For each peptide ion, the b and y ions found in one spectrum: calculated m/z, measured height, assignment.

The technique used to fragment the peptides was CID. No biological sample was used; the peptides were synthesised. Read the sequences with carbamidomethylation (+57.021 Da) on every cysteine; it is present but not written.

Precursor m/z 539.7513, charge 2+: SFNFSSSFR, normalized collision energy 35
175.119,20 y1;
235.108,270 b2;
322.187,50 y2;
349.151,130 b3;
409.219,120 y3;
422.701,190 y7²⁺;
496.219,629 b4;
583.283,739 y5;
670.283,30 b6;
730.352,420 y6;
757.315,20 b7;
844.395,999 y7;
904.384,20 b8

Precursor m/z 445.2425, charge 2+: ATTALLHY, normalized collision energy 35
173.092,150 b2;
182.081,260 y1;
319.140,90 y2;
345.177,90 b4;
354.706,70 b7²⁺;
359.200,140 y6²⁺;
409.724,60 y7²⁺;
432.224,999 y3;
458.261,90 b5;
545.308,260 y4;
571.345,70 b6;
616.345,120 y5;
708.404,340 b7;
717.393,470 y6

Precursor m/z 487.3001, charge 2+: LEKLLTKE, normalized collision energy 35
148.060,97 y1;
243.134,560 b2;
276.155,244 y2;
299.202,24 b5²⁺;
302.189,24 y5²⁺;
366.237,609 y6²⁺;
371.229,171 b3;
377.203,390 y3;
413.773,585 b7²⁺;
430.758,414 y7²⁺;
490.287,24 y4;
597.397,317 b5;
603.371,658 y5;
698.445,390 b6;
731.466,999 y6;
826.540,341 b7;
860.509,146 y7

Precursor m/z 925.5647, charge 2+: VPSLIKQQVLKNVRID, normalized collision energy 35
397.245,119 b4;
403.230,166 y3;
497.308,24 b9²⁺;
502.298,119 y4;
510.329,143 b5;
606.857,24 y10²⁺;
616.341,761 y5;
638.424,166 b6;
670.904,190 y11²⁺;
727.446,238 y12²⁺;
744.436,642 y6;
766.482,190 b7;
783.988,285 y13²⁺;
802.504,714 b14²⁺;
827.504,595 y14²⁺;
857.520,690 y7;
859.046,999 b15²⁺;
876.031,880 y15²⁺;
894.541,404 b8;
956.589,357 y8;
993.609,428 b9;
1084.647,547 y9;
1106.693,428 b10;
1212.706,975 y10;
1234.788,285 b11;
1340.801,738 y11;
1348.831,95 b12;
1447.900,214 b13;
1453.885,214 y12;
1566.969,71 y13;
1654.001,95 y14

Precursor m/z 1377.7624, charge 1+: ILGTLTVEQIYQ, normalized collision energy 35
423.224,12 y3;
551.282,37 y4;
599.376,12 b6;
680.325,231 y5;
698.445,110 b7;
779.393,122 y6;
827.487,61 b8;
880.441,73 y7;
955.546,414 b9;
993.525,24 y8;
1068.630,999 b10;
1094.573,24 y9;
1151.594,134 y10;
1231.693,451 b11

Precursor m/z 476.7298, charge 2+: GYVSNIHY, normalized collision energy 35
182.081,100 y1;
221.092,90 b2;
319.140,130 y2;
320.160,20 b3;
366.687,999 y6²⁺;
386.193,190 b7²⁺;
634.320,50 b6;
732.367,170 y6;
771.378,40 b7

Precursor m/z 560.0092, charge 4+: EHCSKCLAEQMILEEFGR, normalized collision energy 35
175.119,30 y1;
214.760,30 b5³⁺;
232.140,110 y2;
319.151,50 y5²⁺;
372.492,30 b9³⁺;
375.693,250 y6²⁺;
379.209,240 y3;
415.178,40 b10³⁺;
432.235,60 y7²⁺;
458.858,80 b11³⁺;
493.713,50 b8²⁺;
496.553,460 b12³⁺;
497.755,200 y8²⁺;
508.251,350 y4;
514.171,40 b4;
534.248,440 b13³⁺;
577.262,150 b14³⁺;
604.299,10 y15³⁺;
620.276,210 b15³⁺;
622.263,240 b10²⁺;
626.306,20 y10²⁺;
637.294,500 y5;
642.266,10 b5;
657.643,30 y16³⁺;
661.824,20 y11²⁺;
669.299,90 b16³⁺;
687.784,929 b11²⁺;
718.366,50 y12²⁺;
744.326,999 b12²⁺;
750.378,579 y6;
800.868,300 b13²⁺;
802.297,110 b6;
863.462,30 y7;
865.389,130 b14²⁺;
929.910,90 b15²⁺

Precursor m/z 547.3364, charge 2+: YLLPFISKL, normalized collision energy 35
260.197,30 y2;
277.155,649 b2;
347.229,50 y3;
352.721,20 y6²⁺;
390.239,320 b3;
409.263,130 y7²⁺;
460.313,30 y4;
481.789,110 b8²⁺;
607.381,10 y5;
634.360,20 b5;
704.434,999 y6;
747.444,90 b6;
817.518,569 y7;
834.476,50 b7;
962.571,50 b8

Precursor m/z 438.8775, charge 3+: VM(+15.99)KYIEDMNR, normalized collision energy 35
175.119,61 y1;
210.605,31 y3²⁺;
247.111,61 b2;
268.118,31 y4²⁺;
289.162,163 y2;
326.180,51 b5²⁺;
332.640,20 y5²⁺;
375.206,82 b3;
389.182,41 y6²⁺;
390.702,133 b6²⁺;
420.202,326 y3;
448.215,82 b7²⁺;
470.713,20 y7²⁺;
513.735,41 b8²⁺;
534.761,438 y8²⁺;
535.229,826 y4;
538.269,51 b4;
570.757,41 b9²⁺;
608.278,999 y9²⁺;
651.353,71 b5;
664.272,285 y5;
777.356,31 y6;
780.396,31 b6;
940.419,41 y7

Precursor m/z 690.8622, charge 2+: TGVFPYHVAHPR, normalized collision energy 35
258.145,100 b3;
272.172,140 y2;
358.701,100 y6²⁺;
405.213,40 b4;
409.231,140 y3;
440.233,40 y7²⁺;
480.268,280 y4;
488.759,579 y8²⁺;
502.266,10 b5;
562.293,739 y9²⁺;
579.336,210 y5;
611.828,60 y10²⁺;
640.338,40 y11²⁺;
665.329,30 b6;
716.395,220 y6;
802.388,60 b7;
879.458,120 y7;
901.457,150 b8;
972.494,140 b9;
976.511,999 y8;
1109.553,210 b10;
1123.580,100 y9